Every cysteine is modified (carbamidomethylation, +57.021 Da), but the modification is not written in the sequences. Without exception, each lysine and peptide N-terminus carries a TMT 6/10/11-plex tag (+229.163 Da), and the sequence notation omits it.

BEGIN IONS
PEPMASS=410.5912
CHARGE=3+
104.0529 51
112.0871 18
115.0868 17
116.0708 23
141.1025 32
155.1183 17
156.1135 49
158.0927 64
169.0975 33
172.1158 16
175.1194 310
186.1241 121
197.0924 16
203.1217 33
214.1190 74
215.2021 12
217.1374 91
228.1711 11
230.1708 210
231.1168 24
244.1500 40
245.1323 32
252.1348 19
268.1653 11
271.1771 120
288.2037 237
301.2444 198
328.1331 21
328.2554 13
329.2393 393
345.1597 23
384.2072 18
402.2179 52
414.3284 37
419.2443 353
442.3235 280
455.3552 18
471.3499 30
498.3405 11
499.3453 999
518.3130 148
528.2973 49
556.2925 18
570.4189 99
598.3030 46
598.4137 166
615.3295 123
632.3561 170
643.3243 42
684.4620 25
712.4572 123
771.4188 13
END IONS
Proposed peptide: VLGVNVMLR
Conf.: 99%
Not ruled out: -
Molecular formula: C52[13C]4H101N14[15N]O13S | Calculated monoisotopic mass: 1228.7529 Da | Mass error: -0.9 ppm | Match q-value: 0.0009 | Stretches of unproven order: none
Fragment ions:
104.0529,imm M
112.0871,imm R-NH3
158.0927,y1-NH3
175.1194,y1
186.1241,int VN-CO
203.1217,int VM-CO
214.1190,int VN
217.1374,int ML-CO
230.1708,whole tag
231.1168,int VM
245.1323,int ML
271.1771,y2-NH3
288.2037,y2
301.2444,a1
329.2393,b1
345.1597,int NVM
402.2179,y3-NH3
414.3284,a2
419.2443,y3
442.3235,b2
471.3499,a3
499.3453,b3
518.3130,y4
570.4189,a4
598.4137,b4
615.3295,y5-NH3
632.3561,y5
684.4620,a5
712.4572,b5
771.4188,y7-NH3

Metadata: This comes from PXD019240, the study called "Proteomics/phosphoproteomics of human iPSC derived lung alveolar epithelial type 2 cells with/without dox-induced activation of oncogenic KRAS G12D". The sample was obtained from Homo sapiens. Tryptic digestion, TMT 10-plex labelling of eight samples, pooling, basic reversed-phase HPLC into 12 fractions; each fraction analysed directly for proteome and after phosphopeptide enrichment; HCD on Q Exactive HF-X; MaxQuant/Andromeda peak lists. Sample details: strain: iPSC line with NKX2-1 GFP and SFTPC tdTomato reporters; material: iPSC-derived alveolar epithelial type 2 cells; genotype: doxycycline-inducible KRAS G12D in AAVS1; extract: whole proteome; tmt mix: doxycycline vs vehicle. Digestion enzyme: trypsin. Measurements were performed with Q Exactive HF-X as the instrument. These are deconvoluted peaks, so an ion of higher charge, the precursor included, can appear at its 1+ m/z.